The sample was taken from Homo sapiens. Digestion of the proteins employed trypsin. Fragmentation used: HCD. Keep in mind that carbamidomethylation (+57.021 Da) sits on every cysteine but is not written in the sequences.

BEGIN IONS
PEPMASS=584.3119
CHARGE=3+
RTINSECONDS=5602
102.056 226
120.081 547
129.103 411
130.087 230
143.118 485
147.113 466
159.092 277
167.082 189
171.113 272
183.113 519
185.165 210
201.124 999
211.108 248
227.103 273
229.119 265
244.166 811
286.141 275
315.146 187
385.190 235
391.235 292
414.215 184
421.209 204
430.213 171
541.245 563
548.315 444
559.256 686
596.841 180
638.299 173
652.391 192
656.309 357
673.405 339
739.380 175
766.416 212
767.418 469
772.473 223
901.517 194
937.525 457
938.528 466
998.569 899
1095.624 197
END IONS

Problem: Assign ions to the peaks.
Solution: 147.113 y1 | 244.166 y4(2+) | 673.405 y5 | 772.473 y6 | 901.517 y7 | 998.569 y8 | 1095.624 y9 | 548.315 y9(2+) | 596.841 y10(2+) | 430.213 b4 | 559.256 b5 | 656.309 b6 | 129.103 y1-H2O | 130.087 y1-NH3 | 541.245 b5-H2O | 638.299 b6-H2O | 143.118 GL-CO internal | 171.113 GL internal | 201.124 EV-CO internal | 211.108 EV-H2O internal | 227.103 EP internal | 229.119 EV internal | 315.146 WQ internal | 414.215 VWQ internal | 421.209 EPPP internal | 739.380 PEVWQV internal | 102.056 imm. E | 159.092 imm. W

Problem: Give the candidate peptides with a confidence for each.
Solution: {"QMGLEPPPEVWQVLK": "99%"}

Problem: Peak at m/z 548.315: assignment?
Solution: Ion: y9(2+). m/z: 548.315. Corresponds to the last 9 residues (PPEVWQVLK), charge 2+.

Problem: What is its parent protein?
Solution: DNA polymerase delta subunit 4 (POLD4, Q9HCU8), residues 75 to 89.

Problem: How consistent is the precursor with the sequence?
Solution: Theoretical m/z 584.3114; mass error +0.9 ppm.

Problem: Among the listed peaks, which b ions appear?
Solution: b4, b5 and b6.